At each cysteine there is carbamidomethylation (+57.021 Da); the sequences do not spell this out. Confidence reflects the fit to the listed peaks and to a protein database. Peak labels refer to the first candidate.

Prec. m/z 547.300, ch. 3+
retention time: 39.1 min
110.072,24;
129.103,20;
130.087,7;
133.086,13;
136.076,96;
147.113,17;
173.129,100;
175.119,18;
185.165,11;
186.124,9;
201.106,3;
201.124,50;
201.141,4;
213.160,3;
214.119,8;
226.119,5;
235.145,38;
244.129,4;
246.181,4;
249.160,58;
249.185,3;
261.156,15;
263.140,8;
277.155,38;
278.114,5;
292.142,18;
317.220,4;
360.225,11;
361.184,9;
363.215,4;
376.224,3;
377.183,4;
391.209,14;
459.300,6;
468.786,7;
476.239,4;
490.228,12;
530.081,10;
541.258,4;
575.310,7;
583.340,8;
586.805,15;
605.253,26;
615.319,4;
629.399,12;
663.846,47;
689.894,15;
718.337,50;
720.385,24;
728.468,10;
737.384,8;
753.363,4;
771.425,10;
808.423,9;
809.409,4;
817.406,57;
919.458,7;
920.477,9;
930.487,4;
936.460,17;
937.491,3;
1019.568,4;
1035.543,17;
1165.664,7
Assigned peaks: [(110.072, "H immonium"), (129.103, "y1-H2O"), (130.087, "y1-NH3"), (136.076, "Y immonium"), (147.113, "y1"), (173.129, "a2"), (201.124, "b2"), (246.181, "y2"), (292.142, "internal PGH"), (317.220, "y3"), (391.209, "internal PGHV"), (586.805, "y10(2+)"), (615.319, "y11(2+)"), (663.846, "y12(2+)"), (720.385, "y13(2+)"), (737.384, "y6"), (808.423, "y7"), (919.458, "y8-NH3"), (1035.543, "y9")]
Rank 1: SLLPGHVQAYQEAVK
Probability: 99%
Other candidates: none
Bond coverage: 10 of 14 | Protein: Adenosine deaminase (ADA, P00813) | Observed mass: 1638.878 Da

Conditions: The sample material stems from Homo sapiens. Fragmented using HCD.